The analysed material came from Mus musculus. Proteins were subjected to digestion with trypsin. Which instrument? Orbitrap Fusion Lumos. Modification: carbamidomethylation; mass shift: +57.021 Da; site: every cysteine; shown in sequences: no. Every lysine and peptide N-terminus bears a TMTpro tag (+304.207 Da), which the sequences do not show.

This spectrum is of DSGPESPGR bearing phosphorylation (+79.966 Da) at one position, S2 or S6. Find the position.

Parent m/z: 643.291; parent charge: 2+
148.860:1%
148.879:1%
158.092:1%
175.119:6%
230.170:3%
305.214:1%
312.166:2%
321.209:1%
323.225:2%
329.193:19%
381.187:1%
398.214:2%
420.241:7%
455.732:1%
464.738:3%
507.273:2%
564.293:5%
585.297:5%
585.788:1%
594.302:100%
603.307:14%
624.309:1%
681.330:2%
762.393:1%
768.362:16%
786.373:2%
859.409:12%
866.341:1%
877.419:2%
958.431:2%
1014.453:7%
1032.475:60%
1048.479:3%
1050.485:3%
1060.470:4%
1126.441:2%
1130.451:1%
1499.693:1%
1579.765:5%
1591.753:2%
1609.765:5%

So it is S6: DSGPES(ph)PGR. S6, not S2, is consistent with b2 at 507.273 and b3 at 564.293.

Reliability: firm
Ion assignments: y1-NH3 at 158.092, y1 at 175.119, tag ion at 305.214, y3-NH3 at 312.166, y3 at 329.193, y4-H3PO4 at 398.214, b1 at 420.241, b2 at 507.273, b3 at 564.293, precursor-H3PO4^2+ at 594.302, y6-H3PO4 at 624.309, y7-H3PO4 at 681.330, y8-H3PO4 at 768.362, b6-H3PO4 at 859.409, y8 at 866.341